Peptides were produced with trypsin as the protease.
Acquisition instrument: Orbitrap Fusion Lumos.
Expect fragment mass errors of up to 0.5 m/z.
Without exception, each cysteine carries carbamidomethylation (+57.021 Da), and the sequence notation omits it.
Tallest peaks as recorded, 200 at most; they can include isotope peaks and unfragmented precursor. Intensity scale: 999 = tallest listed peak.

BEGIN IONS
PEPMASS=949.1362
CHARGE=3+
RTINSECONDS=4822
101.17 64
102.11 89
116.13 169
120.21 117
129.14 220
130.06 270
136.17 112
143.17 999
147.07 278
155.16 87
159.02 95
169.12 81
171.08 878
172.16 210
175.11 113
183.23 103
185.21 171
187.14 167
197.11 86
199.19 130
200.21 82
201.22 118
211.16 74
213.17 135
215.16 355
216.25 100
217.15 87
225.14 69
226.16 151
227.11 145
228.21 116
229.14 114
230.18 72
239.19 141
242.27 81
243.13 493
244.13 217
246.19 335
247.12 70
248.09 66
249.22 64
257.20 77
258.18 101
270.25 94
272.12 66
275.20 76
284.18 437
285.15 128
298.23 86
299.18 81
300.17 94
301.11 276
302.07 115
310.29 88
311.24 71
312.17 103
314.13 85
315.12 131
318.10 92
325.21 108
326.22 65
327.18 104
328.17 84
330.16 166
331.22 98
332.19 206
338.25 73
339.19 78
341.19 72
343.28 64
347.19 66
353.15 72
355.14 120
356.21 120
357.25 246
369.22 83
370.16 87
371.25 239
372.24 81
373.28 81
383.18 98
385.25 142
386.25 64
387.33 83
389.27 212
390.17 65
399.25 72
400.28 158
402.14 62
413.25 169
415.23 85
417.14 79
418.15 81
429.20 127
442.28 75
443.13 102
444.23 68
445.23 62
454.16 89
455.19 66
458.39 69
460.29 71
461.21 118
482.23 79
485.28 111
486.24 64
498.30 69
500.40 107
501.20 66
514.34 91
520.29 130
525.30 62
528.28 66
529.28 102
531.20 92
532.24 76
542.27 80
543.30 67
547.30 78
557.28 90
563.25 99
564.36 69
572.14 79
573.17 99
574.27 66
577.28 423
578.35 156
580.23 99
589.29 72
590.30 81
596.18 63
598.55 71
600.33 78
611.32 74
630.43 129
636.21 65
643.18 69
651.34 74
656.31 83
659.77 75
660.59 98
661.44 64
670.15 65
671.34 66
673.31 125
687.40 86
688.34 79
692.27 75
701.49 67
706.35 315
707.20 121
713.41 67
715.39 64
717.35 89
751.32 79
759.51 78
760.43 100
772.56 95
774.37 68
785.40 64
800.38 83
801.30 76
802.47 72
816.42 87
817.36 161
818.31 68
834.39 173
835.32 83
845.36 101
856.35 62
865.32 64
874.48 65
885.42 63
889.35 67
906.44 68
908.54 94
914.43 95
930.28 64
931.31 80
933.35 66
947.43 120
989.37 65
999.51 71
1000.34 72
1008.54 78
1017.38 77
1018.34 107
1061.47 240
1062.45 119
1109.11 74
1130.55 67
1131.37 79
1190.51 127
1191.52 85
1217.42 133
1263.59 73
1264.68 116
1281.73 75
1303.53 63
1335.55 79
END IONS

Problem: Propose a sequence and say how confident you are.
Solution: AVIESENSAERDQLLENLQEGME[+14.0157]VK
Confidence: strong, 90%
Next best: none

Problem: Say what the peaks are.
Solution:
147.07: y1+ +K
246.19: y2+ +V
389.27: y3+ +E[+14.0157]
520.29: y4+ +M
577.28: y5+ +G
706.35: y6+ +E
834.39: y7+ +Q
1061.47: y9+ +NL
1190.51: y10+ +E
908.54: y15++
1008.54: y17++ +AE
1109.11: y19++ +NS
1281.73: y22++ +ESE
171.08: b2+ +AV
284.18: b3+ +I
413.25: b4+ +E
651.34: b12++
129.14: y1-H2O+
130.06: y1-NH3+
371.25: y3-H2O+
816.42: y7-H2O+
817.36: y7-NH3+
482.23: b5-H2O+
611.32: b6-H2O+
143.17: a2+
385.25: a4+
390.17: y3+ isotope
578.35: y5+ isotope
707.20: y6+ isotope
818.31: y7-NH3+ isotope
835.32: y7+ isotope
1062.45: y9+ isotope
1191.52: y10+ isotope

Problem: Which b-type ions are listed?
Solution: b2, b3, b4 and b12.

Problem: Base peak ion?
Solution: m/z: 143.17 | Ion: a2+ | Description: the first 2 residues (AV), charge 1+, minus CO

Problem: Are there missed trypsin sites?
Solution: 1, on the C-terminal side of R11.